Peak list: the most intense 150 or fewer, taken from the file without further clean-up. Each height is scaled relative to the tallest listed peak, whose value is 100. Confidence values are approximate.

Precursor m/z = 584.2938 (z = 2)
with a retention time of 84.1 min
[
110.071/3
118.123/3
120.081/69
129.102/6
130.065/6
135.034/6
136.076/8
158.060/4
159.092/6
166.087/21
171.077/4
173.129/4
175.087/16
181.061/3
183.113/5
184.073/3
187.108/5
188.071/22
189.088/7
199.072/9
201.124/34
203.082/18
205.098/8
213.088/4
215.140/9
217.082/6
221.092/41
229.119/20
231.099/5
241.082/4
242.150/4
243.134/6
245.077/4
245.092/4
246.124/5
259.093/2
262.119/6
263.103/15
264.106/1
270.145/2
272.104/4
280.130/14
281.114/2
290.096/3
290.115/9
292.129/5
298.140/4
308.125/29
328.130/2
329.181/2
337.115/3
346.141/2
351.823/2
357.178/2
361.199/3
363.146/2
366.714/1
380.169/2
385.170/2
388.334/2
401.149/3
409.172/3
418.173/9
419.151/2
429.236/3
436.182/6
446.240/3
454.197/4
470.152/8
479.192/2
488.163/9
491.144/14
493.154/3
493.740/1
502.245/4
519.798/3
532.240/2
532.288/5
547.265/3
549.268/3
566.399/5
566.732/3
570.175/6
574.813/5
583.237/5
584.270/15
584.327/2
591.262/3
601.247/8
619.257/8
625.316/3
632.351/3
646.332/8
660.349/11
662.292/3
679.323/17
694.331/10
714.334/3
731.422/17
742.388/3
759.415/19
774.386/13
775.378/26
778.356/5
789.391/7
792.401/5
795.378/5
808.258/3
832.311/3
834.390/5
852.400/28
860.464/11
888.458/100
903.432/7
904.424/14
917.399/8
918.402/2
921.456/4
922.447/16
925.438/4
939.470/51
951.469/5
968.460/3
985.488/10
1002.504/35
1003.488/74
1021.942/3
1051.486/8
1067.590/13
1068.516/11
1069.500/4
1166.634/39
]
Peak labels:
y1 +F: 166.09
y2 +N: 280.13
y3 +E: 409.17
y6 +RNL: 792.40
y7 +F: 939.47
y8 +E: 1068.52
b2 +VE: 229.12
b4 +FR: 532.29
b5 +N: 646.33
b6 +L: 759.42
b7 +E: 888.46
b8 +N: 1002.50
y2-H2O: 262.12
y2-NH3: 263.10
y6-H2O: 774.39
y6-NH3: 775.38
y7-H2O: 921.46
y7-NH3: 922.45
y8-NH3: 1051.49
b6-NH3: 742.39
a2: 201.12
a6: 731.42
a7: 860.46
LE-CO internal: 215.14
LE internal: 243.13
NLE internal: 357.18
EFRN internal: 547.27
F immonium: 120.08
y2-NH3 13C: 264.11
Likeliest peptide: VEFRNLENF
Chance of being right: 99%
Other contenders: none found
Modified residues: none
Elemental formula: C53H78N14O16
Mass error: +0.9 ppm
Cleavages seen: 8 of 8
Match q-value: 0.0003

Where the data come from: Species sampled: Homo sapiens. The sample: material: primary tumor tissue (large intestine); clinical group: colorectal adenocarcinoma; extract: HLA class I peptides (W6/32 immunoprecipitation). The peptides were analyzed without enzymatic digestion. What were the spectra measured on? Orbitrap Ascend.